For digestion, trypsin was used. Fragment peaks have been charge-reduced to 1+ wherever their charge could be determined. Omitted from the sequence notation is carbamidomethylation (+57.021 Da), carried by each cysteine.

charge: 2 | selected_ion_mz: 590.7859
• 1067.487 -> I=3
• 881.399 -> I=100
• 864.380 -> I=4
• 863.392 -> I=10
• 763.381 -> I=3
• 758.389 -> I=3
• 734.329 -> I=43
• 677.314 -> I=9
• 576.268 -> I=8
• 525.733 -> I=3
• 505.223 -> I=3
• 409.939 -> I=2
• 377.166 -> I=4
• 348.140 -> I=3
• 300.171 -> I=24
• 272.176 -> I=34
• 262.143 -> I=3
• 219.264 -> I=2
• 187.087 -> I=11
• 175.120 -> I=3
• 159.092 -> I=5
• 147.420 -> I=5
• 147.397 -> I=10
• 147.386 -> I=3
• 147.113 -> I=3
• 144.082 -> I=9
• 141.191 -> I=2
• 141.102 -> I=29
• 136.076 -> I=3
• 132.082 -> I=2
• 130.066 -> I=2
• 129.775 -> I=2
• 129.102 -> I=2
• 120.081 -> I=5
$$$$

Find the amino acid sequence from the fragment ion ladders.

Precursor record: m/z 590.7859 | charge 2+ | neutral mass 1179.557 Da.

y series from the C-terminal end, starting value H2O + H+ (19.018):
y1 147.113: +128.095 = K
y2 262.143: +115.030 = D
y3 377.166: +115.023 = D
y4 505.223: +128.057 = Q
y5 576.268: +71.045 = A
y6 677.314: +101.046 = T
y7 734.329: +57.015 = G
y8 881.399: +147.070 = F
y9 1067.487: +186.088 = W
Last y ion to MH+: 113.08 = L/I

The matching peptide is LWFGTAQDDK; 1179.556 Da is its calculated mass. The masses do not tell L from I, so that choice is not read from the ladders.

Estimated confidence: 99%
Peak labels:
- 120.081: imm. F
- 129.102: y1-H2O
- 147.113: y1
- 159.092: imm. W
- 262.143: y2
- 272.176: a2
- 300.171: b2
- 377.166: y3
- 505.223: y4
- 525.733: y9-NH3++
- 576.268: y5
- 677.314: y6
- 734.329: y7
- 863.392: y8-H2O
- 864.380: y8-NH3
- 881.399: y8
- 1067.487: y9